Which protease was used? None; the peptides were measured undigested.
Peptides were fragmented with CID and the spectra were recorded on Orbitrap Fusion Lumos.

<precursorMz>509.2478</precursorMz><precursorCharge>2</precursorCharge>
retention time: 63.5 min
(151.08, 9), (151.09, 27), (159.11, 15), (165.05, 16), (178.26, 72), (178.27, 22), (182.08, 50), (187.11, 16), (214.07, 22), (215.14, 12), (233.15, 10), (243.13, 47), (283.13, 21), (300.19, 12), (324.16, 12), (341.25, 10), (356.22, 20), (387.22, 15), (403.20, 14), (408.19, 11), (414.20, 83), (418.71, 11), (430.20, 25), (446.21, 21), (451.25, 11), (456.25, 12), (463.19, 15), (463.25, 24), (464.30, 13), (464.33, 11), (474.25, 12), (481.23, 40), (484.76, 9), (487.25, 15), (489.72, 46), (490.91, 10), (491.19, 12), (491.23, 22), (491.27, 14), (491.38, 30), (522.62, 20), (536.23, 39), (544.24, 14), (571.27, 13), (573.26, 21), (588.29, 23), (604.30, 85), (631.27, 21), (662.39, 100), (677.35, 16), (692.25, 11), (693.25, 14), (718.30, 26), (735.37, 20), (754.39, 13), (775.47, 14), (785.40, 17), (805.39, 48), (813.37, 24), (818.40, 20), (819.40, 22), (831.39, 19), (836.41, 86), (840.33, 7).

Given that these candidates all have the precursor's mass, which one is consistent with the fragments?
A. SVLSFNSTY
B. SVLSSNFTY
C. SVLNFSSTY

The peptide is SVLSSNFTY (B).

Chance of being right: 99%
Marked peaks: 836.41 b(8), 182.08 y(1), 718.30 y(6), 430.20 y(3), 813.37 y(7)-H2O, 588.29 b(6), 283.13 y(2), 631.27 y(5), 818.40 b(8)-H2O, 735.37 b(7), 831.39 y(7), 187.11 b(2), 159.11 a(2), 387.22 b(4), 544.24 y(4), 571.27 b(6)-NH3, 300.19 b(3), 474.25 b(5), 456.25 b(5)-H2O